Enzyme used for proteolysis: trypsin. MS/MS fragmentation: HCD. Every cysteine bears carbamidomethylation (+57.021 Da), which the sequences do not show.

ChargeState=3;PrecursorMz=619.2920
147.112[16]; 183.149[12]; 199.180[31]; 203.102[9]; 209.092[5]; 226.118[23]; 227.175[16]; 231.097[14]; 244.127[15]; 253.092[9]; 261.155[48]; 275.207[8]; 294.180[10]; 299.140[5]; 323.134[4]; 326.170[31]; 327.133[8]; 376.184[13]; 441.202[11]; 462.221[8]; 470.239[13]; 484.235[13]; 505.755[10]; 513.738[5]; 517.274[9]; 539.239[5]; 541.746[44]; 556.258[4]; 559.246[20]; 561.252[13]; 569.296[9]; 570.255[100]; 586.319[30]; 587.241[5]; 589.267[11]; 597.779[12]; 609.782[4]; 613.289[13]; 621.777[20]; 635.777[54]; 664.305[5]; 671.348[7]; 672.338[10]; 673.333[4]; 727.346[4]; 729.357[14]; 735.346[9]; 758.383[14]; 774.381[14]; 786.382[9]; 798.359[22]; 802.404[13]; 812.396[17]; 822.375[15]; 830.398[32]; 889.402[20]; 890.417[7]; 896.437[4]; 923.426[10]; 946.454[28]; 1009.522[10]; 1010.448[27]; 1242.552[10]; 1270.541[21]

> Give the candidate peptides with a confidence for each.
GDRTEIGTHDGMPLDNK
Conf.: 99%
Also possible: none in contention

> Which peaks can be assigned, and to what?
b11(2+) 570.255
b12(2+) 635.777
y2 261.155
b10(2+) 541.746
b8 830.398
internal PLD 326.170
y5 586.319
b15(2+) 798.359
b12 1270.541
y8 889.402
b5 559.246
b8-H2O 812.396
y1 147.112
y2-NH3 244.127
b7 729.357
internal TE 231.097
y7 774.381
b9(2+) 484.235
b11-H2O(2+) 561.252
a8 802.404
parent-H2O(3+) 613.289
y3 376.184
a12 1242.552
b6 672.338
internal HD 253.092
internal TE-CO 203.102
y5-NH3 569.296
y9(2+) 513.738
Probably co-isolated: LLSTSAM[Oxidation]EAAAR (2+, m/z 618.82): b2 227.175, y5 517.274, y6 664.305, y7 735.346, y8 822.375, y9 923.426